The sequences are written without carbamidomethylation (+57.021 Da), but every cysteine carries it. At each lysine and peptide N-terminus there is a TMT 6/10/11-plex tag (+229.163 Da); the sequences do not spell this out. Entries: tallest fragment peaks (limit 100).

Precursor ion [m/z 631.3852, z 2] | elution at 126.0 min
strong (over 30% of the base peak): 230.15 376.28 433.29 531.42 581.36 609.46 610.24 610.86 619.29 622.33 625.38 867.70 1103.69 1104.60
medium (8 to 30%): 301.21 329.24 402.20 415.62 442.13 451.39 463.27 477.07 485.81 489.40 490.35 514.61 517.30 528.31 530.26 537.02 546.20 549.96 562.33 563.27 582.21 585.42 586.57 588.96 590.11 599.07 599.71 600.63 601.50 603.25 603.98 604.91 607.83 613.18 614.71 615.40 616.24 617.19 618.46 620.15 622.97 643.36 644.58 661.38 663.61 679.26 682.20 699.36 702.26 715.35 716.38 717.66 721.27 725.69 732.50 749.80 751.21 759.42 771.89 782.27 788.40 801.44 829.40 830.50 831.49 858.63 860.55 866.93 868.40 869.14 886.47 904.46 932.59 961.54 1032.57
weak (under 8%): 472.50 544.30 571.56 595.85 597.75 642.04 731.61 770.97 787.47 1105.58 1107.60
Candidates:
1. ATQLWGK [0.99]
Modified residues: only the fixed ones; Elemental formula: C53[13C]8H98N12[15N]2O14; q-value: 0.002; Protein match: Retinoid-inducible serine carboxypeptidase (Scpep1, Q920A6); Neutral mass: 1260.756 Da; Cleavage: one end was not made by the enzyme; Residues whose order the peaks leave open: none
Explained peaks: 301.21 (b(1)), 376.28 (y(1)), 402.20 (b(2)), 433.29 (y(2)), 472.50 (y(6)-H2O++), 530.26 (b(3)), 619.29 (y(3)), 620.15 (y(3) isotope), 622.33 (prec-H2O++), 625.38 (b(4)-H2O), 643.36 (b(4)), 732.50 (y(4)), 829.40 (b(5)), 830.50 (b(5) isotope), 860.55 (y(5)), 886.47 (b(6)), 961.54 (y(6))

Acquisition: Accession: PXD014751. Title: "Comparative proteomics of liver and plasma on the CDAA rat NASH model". The material is from Rattus norvegicus. Protease used: trypsin. Spectra were recorded on Orbitrap Fusion Lumos using CID fragmentation. Fragment m/z values are accurate only to about 0.5.